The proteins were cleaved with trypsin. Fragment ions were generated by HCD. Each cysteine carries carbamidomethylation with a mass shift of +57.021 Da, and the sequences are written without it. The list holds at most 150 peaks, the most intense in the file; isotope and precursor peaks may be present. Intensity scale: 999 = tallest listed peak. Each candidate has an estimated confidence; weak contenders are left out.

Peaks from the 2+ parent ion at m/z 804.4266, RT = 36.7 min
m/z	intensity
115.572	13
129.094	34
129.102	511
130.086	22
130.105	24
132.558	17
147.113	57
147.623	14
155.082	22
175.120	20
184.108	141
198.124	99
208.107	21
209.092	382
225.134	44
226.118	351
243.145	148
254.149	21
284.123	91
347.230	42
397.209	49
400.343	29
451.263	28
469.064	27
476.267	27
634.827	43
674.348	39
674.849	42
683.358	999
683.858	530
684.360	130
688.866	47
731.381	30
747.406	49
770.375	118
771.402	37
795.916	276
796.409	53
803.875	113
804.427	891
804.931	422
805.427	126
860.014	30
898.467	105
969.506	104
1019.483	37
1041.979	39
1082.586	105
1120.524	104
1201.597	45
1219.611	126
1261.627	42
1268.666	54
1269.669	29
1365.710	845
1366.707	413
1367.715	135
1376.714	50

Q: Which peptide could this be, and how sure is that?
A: NKPGEIAKYMETVK (secure, 99%)

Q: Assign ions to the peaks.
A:
y1-H2O 129.10
y1-NH3 130.09
y1-H2O iso1 130.11
y1 147.11
internal-PG 155.08
b2-H2O 225.13
b2-NH3 226.12
b2 243.15
internal-PGE 284.12
y3 347.23
internal-PGEI 397.21
y4 476.27
y11++ 634.83
y12-H2O++ 674.35
y12-NH3++ 674.85
y12++ 683.36
y12++ iso1 683.86
y12++ iso2 684.36
b13++ 731.38
y13++ 747.41
y6 770.38
parent-NH3++ 795.92
parent++ 804.43
parent++ iso1 804.93
parent++ iso2 805.43
y7 898.47
y8 969.51
y9 1082.59
b11 1261.63
y11 1268.67
y11 iso1 1269.67
y12 1365.71
y12 iso1 1366.71
y12 iso2 1367.72